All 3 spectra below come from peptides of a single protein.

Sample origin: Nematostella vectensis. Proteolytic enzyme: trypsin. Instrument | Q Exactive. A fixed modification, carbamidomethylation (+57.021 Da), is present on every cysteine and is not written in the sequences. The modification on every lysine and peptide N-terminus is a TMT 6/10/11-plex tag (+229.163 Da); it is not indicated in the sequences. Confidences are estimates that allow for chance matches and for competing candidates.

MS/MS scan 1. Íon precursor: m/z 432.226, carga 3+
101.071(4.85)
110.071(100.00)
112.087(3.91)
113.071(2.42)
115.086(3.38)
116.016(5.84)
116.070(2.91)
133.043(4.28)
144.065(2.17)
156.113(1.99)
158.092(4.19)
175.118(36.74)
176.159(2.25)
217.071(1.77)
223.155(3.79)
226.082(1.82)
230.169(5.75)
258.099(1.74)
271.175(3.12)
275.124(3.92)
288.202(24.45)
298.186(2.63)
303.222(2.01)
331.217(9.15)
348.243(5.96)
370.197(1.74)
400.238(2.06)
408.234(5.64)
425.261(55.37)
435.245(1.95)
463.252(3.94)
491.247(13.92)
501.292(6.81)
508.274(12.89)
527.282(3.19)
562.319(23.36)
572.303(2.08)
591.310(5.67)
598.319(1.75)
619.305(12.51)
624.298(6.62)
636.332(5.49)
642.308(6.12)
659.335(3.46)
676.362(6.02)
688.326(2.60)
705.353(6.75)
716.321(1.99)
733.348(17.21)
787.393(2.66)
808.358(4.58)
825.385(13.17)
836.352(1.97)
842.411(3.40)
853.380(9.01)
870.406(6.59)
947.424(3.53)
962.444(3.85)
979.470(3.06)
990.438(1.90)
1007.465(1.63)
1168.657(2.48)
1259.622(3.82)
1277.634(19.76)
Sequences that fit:
* TCQNHHLR (99%)
Fragment matches: 110.071: immonium H; 425.261: y3; 175.118: y1; 288.202: y2; 562.319: y4; 733.348: b4; 491.247: b2; 619.305: b3; 331.217: b1; 853.380: b5-NH3; 705.353: a4; 870.406: b5; 676.362: y5; 230.169: intact tag; 591.310: a3; 408.234: y3-NH3; 101.071: immonium Q; 133.043: immonium C(cam); 158.092: y1-NH3; 463.252: a2; 275.124: int. HH; 112.087: immonium R-NH3; 947.424: y7-NH3; 659.335: y5-NH3; 842.411: a5; 271.175: y2-NH3; 979.470: a6; 787.393: y6-NH3; 303.222: a1; 716.321: b4-NH3; 990.438: b6-NH3; 1007.465: b6

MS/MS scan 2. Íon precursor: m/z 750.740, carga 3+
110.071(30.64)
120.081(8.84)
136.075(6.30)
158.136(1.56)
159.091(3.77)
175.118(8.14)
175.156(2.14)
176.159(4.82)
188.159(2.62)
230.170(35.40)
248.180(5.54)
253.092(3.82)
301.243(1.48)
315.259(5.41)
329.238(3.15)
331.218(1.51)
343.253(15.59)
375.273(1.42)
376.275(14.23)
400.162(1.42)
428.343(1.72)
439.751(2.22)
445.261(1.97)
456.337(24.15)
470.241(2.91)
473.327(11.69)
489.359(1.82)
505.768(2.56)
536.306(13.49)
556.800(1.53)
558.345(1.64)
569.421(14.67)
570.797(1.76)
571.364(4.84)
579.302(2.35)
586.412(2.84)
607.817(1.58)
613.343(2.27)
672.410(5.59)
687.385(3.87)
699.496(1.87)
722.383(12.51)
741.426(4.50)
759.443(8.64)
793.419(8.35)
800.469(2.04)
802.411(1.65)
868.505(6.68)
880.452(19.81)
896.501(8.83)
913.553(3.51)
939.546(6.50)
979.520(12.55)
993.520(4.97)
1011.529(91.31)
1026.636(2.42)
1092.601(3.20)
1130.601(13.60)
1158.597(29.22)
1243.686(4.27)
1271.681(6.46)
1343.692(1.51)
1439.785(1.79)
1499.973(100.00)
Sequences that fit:
* VIETSHDFIVSAWCK (99%)
Fragment matches: 1011.529: b7; 230.170: intact tag; 110.071: immonium H; 1158.597: b8; 880.452: y5; 376.275: y1; 1130.601: a8; 536.306: y2; 979.520: y6; 722.383: y3; 120.081: immonium F; 896.501: b6; 759.443: b5; 793.419: y4; 868.505: a6; 1271.681: b9; 672.410: b4; 993.520: b7-H2O; 571.364: b3; 741.426: b5-H2O; 1243.686: a9; 253.092: int. HD; 159.091: immonium W; 1092.601: y7; 329.238: b1; 439.751: b6-H2O++; 570.797: b8-H2O++; 301.243: a1; 400.162: int. HDF

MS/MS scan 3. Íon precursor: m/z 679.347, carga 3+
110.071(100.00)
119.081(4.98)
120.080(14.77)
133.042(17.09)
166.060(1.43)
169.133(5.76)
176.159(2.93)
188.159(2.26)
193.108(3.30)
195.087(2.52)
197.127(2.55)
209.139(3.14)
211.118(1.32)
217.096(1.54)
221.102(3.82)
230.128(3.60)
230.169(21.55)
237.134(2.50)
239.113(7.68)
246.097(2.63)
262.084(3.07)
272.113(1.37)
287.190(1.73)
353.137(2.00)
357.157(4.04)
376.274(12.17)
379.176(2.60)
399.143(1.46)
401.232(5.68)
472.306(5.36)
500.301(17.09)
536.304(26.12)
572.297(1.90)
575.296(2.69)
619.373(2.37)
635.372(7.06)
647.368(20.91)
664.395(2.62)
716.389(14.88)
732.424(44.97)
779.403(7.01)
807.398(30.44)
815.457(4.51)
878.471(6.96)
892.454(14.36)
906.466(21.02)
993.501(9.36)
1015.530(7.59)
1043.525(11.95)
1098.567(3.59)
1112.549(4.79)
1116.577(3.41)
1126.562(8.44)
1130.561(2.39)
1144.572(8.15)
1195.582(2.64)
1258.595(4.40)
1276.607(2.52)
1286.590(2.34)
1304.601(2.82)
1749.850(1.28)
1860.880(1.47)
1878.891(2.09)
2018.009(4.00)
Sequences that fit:
* GNVFCVHTCPVCK (99%)
Fragment matches: 110.071: immonium H; 732.424: y4; 807.398: b5; 536.304: y2; 230.169: intact tag; 906.466: b6; 647.368: b4; 133.042: immonium C(cam); 500.301: b3; 120.080: immonium F; 892.454: y5; 376.274: y1; 1043.525: b7; 993.501: y6; 1126.562: b8-H2O; 1144.572: b8; 239.113: int. HT; 1015.530: a7; 635.372: y3; 779.403: a5; 878.471: a6; 169.133: int. PV-CO; 401.232: b2; 472.306: a3; 1112.549: y7-H2O; 357.157: int. CPV; 221.102: int. HT-H2O; 1116.577: a8; 209.139: int. VH-CO; 262.084: int. TC; 1304.601: b9; 197.127: int. PV; 1276.607: a9; 237.134: int. VH; 1130.561: y7; 619.373: a4; 1286.590: b9-H2O; 287.190: b1; 399.143: int. HTC; 211.118: int. HT-CO; 1749.850: y12

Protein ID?
VWFC domain-containing protein (NEMVEDRAFT_v1g244261, A7SC95).

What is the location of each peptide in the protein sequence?
VIETSHDFIVSAWCK (79-93), GNVFCVHTCPVCK (322-334), TCQNHHLR (495-502).

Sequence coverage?
The sequence coverage is 36 of 569 residues, equal to 6%.